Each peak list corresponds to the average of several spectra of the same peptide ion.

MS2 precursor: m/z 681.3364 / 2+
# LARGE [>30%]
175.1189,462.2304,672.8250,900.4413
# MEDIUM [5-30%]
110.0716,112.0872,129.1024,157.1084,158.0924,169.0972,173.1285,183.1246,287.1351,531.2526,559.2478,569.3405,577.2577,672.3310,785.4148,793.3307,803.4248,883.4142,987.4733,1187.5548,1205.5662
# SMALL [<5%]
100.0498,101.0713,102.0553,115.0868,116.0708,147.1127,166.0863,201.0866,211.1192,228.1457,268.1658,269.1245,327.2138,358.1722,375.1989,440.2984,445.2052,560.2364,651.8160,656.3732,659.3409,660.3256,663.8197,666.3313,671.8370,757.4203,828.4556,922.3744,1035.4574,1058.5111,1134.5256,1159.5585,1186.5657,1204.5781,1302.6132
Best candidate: RAVIESEN[Deamidated]SAER - confident, 99%
Modifications: deamidation on N8
Formula: C54H92N18O23
Calculated monoisotopic mass: 1360.6583 Da
Share of listed intensity explained: 82%
Protein's organism: Escherichia coli
Residues the ladder does not order: none
Peak labels:
175.1189 y1+
375.1989 y3+
462.2304 y4+
577.2577 y5+
793.3307 y7+
922.3744 y8+
1035.4574 y9+
1134.5256 y10+
1205.5662 y11+
228.1457 b2+
327.2138 b3+
440.2984 b4+
569.3405 b5+
656.3732 b6+
785.4148 b7+
900.4413 b8+
987.4733 b9+
1058.5111 b10+
1187.5548 b11+
157.1084 y1-H2O+
158.0924 y1-NH3+
287.1351 y2-NH3+
358.1722 y3-NH3+
445.2052 y4-NH3+
559.2478 y5-H2O+
560.2364 y5-NH3+
211.1192 b2-NH3+
883.4142 b8-NH3+
757.4203 a7+
1159.5585 a11+
672.3310 precursor-H2O++
672.8250 precursor-NH3++
201.0866 internal AE
102.0553 E immonium
112.0872 R-NH3 immonium

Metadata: Sample species: Escherichia coli. The experiment used HCD for fragmentation.